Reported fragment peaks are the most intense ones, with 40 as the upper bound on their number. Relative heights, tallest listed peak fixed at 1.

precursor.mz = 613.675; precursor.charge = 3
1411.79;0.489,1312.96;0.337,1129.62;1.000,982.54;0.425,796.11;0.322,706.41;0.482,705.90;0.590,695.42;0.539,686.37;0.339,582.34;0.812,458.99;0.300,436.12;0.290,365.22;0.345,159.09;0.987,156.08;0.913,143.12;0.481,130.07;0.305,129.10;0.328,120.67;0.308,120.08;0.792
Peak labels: y1 = 156.08 | y5 = 582.34 | y6 = 695.42 | y8 = 982.54 | y9 = 1129.62 | y12++ = 705.90 | a2 = 143.12 | imm F = 120.08 | imm W = 159.09
Peptide candidates: {"LGGNSPALFTWLANLKH": "90%"}
PTMs: none | Chemical formula: C86H131N23O22 | Theoretical neutral mass: 1837.9839 Da | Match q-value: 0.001 | Source protein: Glycosyl hydrolase (C3Y92_16255, A0A4P6I427) | Location: 346-362 | Observed mass: 1838.003 Da | Residues the ladder does not order: L1-S5, P6-L8, T10-W11, A13-K16

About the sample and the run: Proteins were cut into peptides with trypsin. Spectra were recorded on Orbitrap Exploris 480 using HCD fragmentation.